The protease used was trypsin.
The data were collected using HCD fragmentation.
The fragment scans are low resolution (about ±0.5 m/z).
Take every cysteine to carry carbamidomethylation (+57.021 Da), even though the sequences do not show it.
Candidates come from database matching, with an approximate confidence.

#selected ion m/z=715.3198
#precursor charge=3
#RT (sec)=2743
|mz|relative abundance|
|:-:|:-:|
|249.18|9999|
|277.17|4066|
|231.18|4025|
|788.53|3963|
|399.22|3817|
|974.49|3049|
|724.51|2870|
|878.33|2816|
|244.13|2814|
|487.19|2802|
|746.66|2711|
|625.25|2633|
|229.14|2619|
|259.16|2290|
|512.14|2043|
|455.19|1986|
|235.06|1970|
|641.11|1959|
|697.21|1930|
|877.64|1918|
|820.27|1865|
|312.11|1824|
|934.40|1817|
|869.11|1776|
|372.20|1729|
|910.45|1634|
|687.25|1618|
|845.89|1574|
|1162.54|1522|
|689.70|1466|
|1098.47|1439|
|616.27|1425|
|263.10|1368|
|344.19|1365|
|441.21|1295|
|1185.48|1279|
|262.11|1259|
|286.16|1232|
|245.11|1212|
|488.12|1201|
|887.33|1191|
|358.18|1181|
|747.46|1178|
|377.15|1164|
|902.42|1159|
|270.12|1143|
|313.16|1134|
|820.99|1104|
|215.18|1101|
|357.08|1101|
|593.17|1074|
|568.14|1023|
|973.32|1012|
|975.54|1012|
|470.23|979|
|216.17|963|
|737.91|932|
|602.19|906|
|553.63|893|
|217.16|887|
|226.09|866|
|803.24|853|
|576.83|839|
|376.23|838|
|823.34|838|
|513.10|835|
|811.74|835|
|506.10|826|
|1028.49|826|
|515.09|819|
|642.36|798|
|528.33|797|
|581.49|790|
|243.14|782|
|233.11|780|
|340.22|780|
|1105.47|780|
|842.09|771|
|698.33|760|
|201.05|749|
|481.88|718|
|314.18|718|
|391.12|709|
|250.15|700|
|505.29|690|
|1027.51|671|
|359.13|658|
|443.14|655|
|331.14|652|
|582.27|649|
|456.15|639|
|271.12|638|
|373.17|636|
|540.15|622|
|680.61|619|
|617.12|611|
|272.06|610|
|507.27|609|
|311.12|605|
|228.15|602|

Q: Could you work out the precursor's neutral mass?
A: By the relation M = (m/z − 1.00728) × 3, M is 2142.938 Da.

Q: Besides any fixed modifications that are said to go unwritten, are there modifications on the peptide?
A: Yes, modified as follows: oxidation on M13.

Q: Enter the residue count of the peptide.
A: Length: 18 residues.

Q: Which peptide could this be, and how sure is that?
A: {"EFIDFNESGMSVM(+15.99)ELSHR": "99%"}

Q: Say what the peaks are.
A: 312.11 (y2), 399.22 (y3), 512.14 (y4), 788.53 (y6), 887.33 (y7), 974.49 (y8), 1105.47 (y9), 553.63 (y9 2+), 1162.54 (y10), 625.25 (y11 2+), 689.70 (y12 2+), 820.27 (y14 2+), 934.40 (y16 2+), 277.17 (b2), 505.29 (b4), 259.16 (b2-H2O), 372.20 (b3-H2O), 487.19 (b4-H2O), 249.18 (a2), 878.33 (b7-NH3 or y15 2+), 488.12 (b4-H2O iso1), 513.10 (y4 iso1), 975.54 (y8 iso1)

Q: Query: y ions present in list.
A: y2, y3, y4, y6, y7, y8, y9, y10, y11, y12, y14 and y16.